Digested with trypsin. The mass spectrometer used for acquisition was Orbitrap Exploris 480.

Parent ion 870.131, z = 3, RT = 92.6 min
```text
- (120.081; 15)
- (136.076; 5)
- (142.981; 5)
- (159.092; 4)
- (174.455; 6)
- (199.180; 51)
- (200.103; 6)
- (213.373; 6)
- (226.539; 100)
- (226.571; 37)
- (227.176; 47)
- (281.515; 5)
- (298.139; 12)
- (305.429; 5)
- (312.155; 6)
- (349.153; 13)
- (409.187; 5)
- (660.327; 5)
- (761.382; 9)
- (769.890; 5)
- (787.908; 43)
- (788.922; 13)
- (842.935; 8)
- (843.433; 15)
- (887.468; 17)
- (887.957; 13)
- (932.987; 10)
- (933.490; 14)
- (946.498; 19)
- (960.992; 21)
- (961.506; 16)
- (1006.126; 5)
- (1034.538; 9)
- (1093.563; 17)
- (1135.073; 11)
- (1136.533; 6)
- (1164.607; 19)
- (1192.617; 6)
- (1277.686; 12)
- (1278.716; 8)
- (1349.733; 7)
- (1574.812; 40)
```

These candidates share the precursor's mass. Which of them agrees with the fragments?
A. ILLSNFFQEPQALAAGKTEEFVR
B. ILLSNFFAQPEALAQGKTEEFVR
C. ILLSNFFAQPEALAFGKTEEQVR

C, which is ILLSNFFAQPEALAFGKTEEQVR. The counts of b and y ions that match are 5 for A, 10 for B and 13 for C.

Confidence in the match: 0.99
Labelled peaks: y5 = 660.33; y6 = 761.38; y8 = 946.50; y9 = 1093.56; y10 = 1164.61; y11 = 1277.69; y14 = 1574.81; y14^2 = 787.91; y16^2 = 887.47; y17^2 = 960.99; y18^2 = 1034.54; y20^2 = 1135.07; b2 = 227.18; y15-H2O^2 = 842.94; y15-NH3^2 = 843.43; a2 = 199.18; int. AQ = 200.10; int. PEA = 298.14; int. SNF = 349.15; int. NFF = 409.19; imm. F = 120.08